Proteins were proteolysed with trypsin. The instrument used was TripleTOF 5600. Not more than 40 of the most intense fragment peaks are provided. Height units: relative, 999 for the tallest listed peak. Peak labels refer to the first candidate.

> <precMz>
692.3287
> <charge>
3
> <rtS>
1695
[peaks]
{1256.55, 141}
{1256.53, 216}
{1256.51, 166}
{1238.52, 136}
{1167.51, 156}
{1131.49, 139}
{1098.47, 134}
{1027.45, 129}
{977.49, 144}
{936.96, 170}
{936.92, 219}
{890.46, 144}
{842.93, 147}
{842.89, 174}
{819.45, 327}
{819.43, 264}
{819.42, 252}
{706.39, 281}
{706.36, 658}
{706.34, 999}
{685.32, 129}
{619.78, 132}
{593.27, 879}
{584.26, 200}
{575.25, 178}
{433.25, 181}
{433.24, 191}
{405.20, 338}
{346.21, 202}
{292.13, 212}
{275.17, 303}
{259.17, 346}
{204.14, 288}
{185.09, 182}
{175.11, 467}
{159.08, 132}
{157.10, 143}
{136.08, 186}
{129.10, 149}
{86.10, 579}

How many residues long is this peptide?
21 residues.

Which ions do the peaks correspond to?
86.10 [imm L/I], 129.10 [y1-H2O], 175.11 [a2], 185.09 [b2-H2O], 204.14 [y2], 275.17 [y3], 346.21 [y4], 433.24 [y5], 584.26 [b12-H2O^2+], 593.27 [y6], 619.78 [b13-H2O^2+], 685.32 [b14^2+], 706.36 [y7], 819.43 [y8], 890.46 [y9], 936.92 [y19^2+], 977.49 [y10], 1027.45 [b10], 1098.47 [b11], 1167.51 [b12-H2O], 1238.52 [b13-H2O], 1256.53 [b13]

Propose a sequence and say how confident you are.
TTTGADHDLDASALLC[Carbamidomethyl]SAAGK (high, 99%)